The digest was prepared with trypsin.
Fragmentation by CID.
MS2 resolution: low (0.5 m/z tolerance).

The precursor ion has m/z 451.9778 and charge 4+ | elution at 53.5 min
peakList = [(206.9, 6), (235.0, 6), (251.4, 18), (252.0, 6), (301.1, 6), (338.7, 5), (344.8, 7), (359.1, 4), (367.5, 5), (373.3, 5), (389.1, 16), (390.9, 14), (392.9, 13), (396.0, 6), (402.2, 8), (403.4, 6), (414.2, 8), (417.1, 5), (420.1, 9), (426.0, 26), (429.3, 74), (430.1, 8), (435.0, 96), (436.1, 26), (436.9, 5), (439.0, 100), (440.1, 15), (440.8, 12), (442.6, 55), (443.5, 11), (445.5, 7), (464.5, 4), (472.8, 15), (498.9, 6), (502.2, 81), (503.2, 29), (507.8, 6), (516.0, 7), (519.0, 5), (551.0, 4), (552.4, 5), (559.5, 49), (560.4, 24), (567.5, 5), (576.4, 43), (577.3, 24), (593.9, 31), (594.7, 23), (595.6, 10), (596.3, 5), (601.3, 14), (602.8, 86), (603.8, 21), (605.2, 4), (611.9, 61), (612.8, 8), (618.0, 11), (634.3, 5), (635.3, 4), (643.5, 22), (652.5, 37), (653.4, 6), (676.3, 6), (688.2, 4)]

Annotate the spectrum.
389.1 y3, 502.2 y4, 503.2 y4 isotope, 559.5 b9++, 593.9 b10-H2O++, 601.3 y5, 602.8 b10++, 652.5 b11++

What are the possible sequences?
* HFRDEELSCSVLELK (confidence 98%)

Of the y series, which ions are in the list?
y3, y4 and y5.

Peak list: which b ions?
b9, b10 and b11.

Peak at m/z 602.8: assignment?
The ion b10++ accounts for m/z 602.8: the first 10 residues (HFRDEELSCS), charge 2+.